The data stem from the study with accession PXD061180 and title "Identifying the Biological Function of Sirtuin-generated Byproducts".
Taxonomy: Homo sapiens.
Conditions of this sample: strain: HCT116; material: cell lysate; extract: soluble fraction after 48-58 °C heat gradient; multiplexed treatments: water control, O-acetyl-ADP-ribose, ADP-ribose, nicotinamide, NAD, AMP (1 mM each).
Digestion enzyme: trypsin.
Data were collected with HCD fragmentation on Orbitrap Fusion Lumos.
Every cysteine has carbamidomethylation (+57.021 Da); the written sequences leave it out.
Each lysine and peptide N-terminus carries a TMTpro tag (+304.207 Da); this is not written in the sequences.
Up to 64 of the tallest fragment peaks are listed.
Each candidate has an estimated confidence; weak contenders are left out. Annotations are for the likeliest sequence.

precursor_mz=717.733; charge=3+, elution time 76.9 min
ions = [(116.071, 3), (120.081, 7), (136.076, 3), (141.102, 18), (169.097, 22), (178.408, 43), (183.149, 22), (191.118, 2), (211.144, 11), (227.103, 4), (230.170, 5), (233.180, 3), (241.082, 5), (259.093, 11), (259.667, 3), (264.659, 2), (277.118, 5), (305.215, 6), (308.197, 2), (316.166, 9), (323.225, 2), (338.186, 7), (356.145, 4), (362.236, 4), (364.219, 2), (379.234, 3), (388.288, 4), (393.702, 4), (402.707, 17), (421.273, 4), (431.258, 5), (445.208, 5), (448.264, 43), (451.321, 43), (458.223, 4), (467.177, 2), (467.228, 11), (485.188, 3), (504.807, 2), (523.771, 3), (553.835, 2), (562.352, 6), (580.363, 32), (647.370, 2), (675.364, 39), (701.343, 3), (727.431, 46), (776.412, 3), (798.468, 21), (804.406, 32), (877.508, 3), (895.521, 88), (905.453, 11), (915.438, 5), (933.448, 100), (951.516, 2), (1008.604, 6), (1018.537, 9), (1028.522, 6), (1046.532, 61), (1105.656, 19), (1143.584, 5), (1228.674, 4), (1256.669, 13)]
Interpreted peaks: y1 +K at 451.321; y2 +E at 580.363; y3 +F at 727.431; y3^2 at 364.219; y4 +A at 798.468; y5 +P at 895.521; y5^2 at 448.264; y6 +L at 1008.604; y6^2 at 504.807; y7 +P at 1105.656; b1 +G at 362.236; b4 +SPE at 675.364; b5 +E at 804.406; b6 +E at 933.448; b7 +L at 1046.532; b8 +P at 1143.584; b9 +L at 1256.669; y2-H2O at 562.352; y5-H2O at 877.508; b2-H2O at 431.258; b6-H2O at 915.438; b7-H2O at 1028.522; a2 at 421.273; a4 at 647.370; a5 at 776.412; a6 at 905.453; a7 at 1018.537; a9 at 1228.674; internal-PA-CO at 141.102; internal-PA at 169.097; internal-LP-CO at 183.149; internal-LP at 211.144; internal-PE at 227.103; internal-EE-H2O at 241.082; internal-EE at 259.093; internal-FE at 277.118; internal-PLP at 308.197; internal-PAF at 316.166; internal-PEE at 356.145; internal-PLPA at 379.234; internal-PAFE at 445.208; internal-PEEE at 485.188; Imm-F at 120.081; cleaved tag at 305.215
Best match: GSPEEELPLPAFEK, almost certain, 99%
Modifications: only the fixed ones
Elemental formula: C86[13C]14H157N17[15N]4O30
Theoretical neutral mass: 2150.1756 Da
Share of listed intensity explained: 86%
Neutral mass: 2150.177 Da
Order not shown by the fragments: S2-E4